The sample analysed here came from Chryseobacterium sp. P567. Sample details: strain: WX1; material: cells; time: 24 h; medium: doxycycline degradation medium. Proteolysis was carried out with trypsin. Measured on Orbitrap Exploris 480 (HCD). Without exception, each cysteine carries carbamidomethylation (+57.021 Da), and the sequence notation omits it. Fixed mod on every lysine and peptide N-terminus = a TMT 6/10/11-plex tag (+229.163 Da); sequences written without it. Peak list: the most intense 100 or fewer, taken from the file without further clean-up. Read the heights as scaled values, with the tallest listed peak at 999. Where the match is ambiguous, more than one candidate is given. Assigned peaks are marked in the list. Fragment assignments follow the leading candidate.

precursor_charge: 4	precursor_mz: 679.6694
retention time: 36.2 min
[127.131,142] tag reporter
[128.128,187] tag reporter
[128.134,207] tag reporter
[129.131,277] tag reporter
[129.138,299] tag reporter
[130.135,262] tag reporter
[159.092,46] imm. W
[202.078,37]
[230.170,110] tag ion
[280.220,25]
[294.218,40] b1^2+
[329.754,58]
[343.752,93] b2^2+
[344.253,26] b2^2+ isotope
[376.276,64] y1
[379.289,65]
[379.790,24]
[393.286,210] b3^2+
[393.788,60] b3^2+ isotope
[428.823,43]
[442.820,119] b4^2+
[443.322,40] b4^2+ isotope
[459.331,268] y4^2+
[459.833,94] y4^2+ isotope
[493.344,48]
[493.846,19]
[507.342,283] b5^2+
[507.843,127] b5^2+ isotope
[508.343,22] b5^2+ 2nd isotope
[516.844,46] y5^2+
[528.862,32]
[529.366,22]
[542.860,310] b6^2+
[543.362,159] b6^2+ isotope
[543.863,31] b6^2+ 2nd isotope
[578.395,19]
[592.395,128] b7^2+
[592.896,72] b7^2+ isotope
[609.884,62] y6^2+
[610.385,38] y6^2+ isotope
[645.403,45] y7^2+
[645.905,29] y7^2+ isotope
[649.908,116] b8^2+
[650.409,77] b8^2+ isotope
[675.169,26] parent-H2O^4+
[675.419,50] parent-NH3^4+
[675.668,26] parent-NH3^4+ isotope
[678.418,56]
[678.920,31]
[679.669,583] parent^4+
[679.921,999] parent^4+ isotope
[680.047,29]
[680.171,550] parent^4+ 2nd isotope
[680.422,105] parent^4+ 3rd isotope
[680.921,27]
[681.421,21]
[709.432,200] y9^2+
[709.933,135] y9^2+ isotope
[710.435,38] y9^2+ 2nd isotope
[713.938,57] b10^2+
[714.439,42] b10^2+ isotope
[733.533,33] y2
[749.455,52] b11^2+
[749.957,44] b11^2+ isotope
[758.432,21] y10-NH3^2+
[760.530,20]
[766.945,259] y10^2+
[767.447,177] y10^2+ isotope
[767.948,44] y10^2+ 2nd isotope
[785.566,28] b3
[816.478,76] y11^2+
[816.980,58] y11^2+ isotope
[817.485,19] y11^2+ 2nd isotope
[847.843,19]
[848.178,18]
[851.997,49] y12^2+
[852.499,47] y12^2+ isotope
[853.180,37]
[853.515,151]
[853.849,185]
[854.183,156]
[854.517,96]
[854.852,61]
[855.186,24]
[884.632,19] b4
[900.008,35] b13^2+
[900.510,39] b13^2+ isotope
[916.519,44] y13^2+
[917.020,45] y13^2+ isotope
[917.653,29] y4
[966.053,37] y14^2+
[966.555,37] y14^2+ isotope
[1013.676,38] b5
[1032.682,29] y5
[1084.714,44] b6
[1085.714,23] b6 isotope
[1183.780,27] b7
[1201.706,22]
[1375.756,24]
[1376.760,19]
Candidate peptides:
- KVVVEAVN[+0.9840]GAAWDALKK | 99%
Modifications: deamidation on N8
Molecular formula: C114[13C]16H215N25[15N]4O32
Precursor mass error: -0.8 ppm
Share of listed intensity explained: 86%
Bond coverage: 14 of 16
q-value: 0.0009
Neutral mass: 2714.648 Da
Order not shown by the fragments: G9-A10, A14-L15